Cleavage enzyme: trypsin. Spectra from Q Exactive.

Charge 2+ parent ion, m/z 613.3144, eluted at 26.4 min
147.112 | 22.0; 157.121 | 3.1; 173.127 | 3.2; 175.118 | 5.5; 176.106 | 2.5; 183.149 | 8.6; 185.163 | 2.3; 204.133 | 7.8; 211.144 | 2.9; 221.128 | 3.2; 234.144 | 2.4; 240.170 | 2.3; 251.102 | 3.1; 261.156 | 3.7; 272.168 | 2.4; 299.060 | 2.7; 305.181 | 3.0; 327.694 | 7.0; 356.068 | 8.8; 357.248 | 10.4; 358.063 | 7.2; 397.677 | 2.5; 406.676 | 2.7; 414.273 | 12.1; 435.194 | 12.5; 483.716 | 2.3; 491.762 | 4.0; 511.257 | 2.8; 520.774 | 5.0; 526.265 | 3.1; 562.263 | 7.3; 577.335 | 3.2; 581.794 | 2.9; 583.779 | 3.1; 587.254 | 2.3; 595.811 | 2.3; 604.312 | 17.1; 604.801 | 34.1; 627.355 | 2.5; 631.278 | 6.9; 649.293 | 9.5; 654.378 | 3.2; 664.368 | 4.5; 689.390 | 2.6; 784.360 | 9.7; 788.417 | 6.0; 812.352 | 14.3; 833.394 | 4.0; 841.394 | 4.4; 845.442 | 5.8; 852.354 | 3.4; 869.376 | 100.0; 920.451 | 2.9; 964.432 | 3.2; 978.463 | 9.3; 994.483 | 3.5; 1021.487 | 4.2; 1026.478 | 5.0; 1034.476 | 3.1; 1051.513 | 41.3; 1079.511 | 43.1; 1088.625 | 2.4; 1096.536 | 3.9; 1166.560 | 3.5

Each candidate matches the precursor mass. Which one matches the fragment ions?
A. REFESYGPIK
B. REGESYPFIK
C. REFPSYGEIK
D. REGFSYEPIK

A: REFESYGPIK.

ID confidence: 99%
Ions assigned:
147.112,y1
183.149,PI-CO internal
211.144,PI internal
251.102,SY internal
357.248,y3
397.677,b6-H2O^2
406.676,b6^2
414.273,y4
435.194,b7^2
483.716,b8^2
526.265,y9-H2O^2
562.263,b4
577.335,y5
604.312,parent-H2O^2
604.801,parent-NH3^2
631.278,b5-H2O
649.293,b5
664.368,y6
784.360,a6
812.352,b6
852.354,b7-NH3
869.376,b7
1051.513,y9-H2O
1079.511,b9